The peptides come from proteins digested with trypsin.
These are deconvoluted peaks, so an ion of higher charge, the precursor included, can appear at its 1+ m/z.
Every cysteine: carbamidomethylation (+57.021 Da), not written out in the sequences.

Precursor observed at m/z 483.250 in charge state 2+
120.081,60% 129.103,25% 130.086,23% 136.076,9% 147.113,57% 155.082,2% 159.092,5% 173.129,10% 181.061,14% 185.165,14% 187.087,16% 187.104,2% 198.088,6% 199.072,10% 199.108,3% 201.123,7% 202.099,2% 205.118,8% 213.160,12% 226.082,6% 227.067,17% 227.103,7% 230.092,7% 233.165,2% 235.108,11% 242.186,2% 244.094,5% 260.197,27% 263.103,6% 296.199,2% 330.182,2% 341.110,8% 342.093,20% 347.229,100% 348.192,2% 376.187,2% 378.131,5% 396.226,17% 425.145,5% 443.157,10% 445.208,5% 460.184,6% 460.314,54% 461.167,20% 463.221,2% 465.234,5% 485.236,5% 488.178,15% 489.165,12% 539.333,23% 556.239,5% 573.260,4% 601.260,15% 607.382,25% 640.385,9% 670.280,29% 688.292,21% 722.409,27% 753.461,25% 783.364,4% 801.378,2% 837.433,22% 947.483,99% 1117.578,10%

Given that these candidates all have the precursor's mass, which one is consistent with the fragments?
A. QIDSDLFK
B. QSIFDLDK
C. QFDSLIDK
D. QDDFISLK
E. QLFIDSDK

Option D.

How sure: high, 99%
Annotated peaks: 347.229 y3; 120.081 F immonium; 147.113 y1; 460.314 y4; 722.409 y6; 260.197 y2; 129.103 y1-H2O; 607.382 y5; 130.086 y1-NH3; 837.433 y7; 688.292 b6-H2O; 342.093 b3-NH3; 227.067 b2-NH3; 488.178 b4-H2O; 601.260 b5-H2O; 489.165 b4-NH3; 235.108 internal DF-CO; 173.129 internal IS-CO; 341.110 b3-H2O; 201.123 internal IS; 226.082 b2-H2O; 263.103 internal DF; 244.094 b2; 378.131 internal DDF; 242.186 y2-H2O; 801.378 b7-H2O; 463.221 internal DFIS; 348.192 internal FIS; 330.182 internal FIS-H2O; 376.187 internal DFI